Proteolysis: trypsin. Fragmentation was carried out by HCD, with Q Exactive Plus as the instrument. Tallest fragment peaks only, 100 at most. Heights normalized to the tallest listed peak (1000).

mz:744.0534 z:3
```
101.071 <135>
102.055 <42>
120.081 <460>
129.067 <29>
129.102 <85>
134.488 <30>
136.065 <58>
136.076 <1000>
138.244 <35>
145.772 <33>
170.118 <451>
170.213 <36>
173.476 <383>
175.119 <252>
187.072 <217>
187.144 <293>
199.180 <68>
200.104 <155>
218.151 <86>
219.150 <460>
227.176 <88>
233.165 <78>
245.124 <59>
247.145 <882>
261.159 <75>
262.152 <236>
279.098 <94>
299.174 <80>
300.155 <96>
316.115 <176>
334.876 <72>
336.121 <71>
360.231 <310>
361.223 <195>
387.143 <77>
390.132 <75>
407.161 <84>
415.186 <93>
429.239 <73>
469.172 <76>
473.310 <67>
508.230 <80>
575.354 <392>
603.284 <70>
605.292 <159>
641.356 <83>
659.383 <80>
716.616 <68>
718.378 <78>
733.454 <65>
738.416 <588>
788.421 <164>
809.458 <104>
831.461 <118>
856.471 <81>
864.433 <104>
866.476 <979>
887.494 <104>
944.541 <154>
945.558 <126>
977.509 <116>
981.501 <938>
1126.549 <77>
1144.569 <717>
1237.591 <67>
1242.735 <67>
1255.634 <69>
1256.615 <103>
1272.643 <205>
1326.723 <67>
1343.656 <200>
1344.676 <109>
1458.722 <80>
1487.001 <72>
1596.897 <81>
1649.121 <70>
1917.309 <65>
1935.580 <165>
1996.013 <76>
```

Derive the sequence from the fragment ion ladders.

The precursor appears at m/z 744.0534 with charge 3+; its neutral mass is 2229.138 Da.

y series, C-terminal end first, starting from the mass of water plus a proton (19.018):
y1 175.119: +156.101 = R
y2 262.152: +87.033 = S
y3 361.223: +99.071 = V
y(n) 575.354: +214.131 = a gap, perhaps L/I + T
y(n) 738.416: +163.062 = Y
y(n) 809.458: +71.042 = A
y(n) 866.476: +57.018 = G
y(n) 981.501: +115.025 = D
y(n) 1144.569: +163.068 = Y
y(n) 1272.643: +128.074 = Q
Last y ion to MH+: 957.50 = a gap (residues unknown)

b-ion series, N-terminus onward, starting at 1.007 (a proton):
b2 247.145: +246.138 = a gap, perhaps F + V
b3 360.231: +113.086 = L/I
b4 473.310: +113.079 = L/I
b(n) 659.383: +186.073 = a gap, perhaps W, or A + D, or E + G
b(n) 788.421: +129.038 = E
b(n) 887.494: +99.073 = V

Joining the ladders at b 887.494 and y 1272.643: 71.02 = A

Result: [246.138]LL[186.073]EVAQYDGAY[214.131]VSR, incomplete where a mass is shown. Any L could be I.

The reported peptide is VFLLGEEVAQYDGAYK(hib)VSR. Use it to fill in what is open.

- VF: calculated 246.137, observed 246.138
- GE: calculated 186.064, observed 186.073
- K(hib): calculated 214.132, observed 214.131
Peptide mass: 2229.132 Da (calculated).

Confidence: 90%
Fragment matches:
| m/z | ion |
|---|---|
| 175.119 | y1 |
| 262.152 | y2 |
| 361.223 | y3 |
| 575.354 | y4 |
| 738.416 | y5 |
| 809.458 | y6 |
| 866.476 | y7 |
| 981.501 | y8 |
| 1144.569 | y9 |
| 1272.643 | y10 |
| 1343.656 | y11 |
| 247.145 | b2 |
| 360.231 | b3 |
| 473.310 | b4 |
| 659.383 | b6 |
| 788.421 | b7 |
| 887.494 | b8 |
| 245.124 | y2-NH3 |
| 1126.549 | y9-H2O |
| 641.356 | b6-H2O |
| 219.150 | a2 |
| 129.067 | int GA |
| 187.072 | int GE |
| 199.180 | int LL-CO |
| 200.104 | int AQ |
| 227.176 | int LL |
| 233.165 | int FL-CO |
| 261.159 | int FL |
| 279.098 | int YD |
| 299.174 | int VAQ |
| 300.155 | int LGE |
| 316.115 | int GEE |
| 336.121 | int YDG |
| 407.161 | int QYD |
| 415.186 | int GEEV |
| 101.071 | Imm-Q |
| 102.055 | Imm-E |
| 120.081 | Imm-F |
| 136.076 | Imm-Y |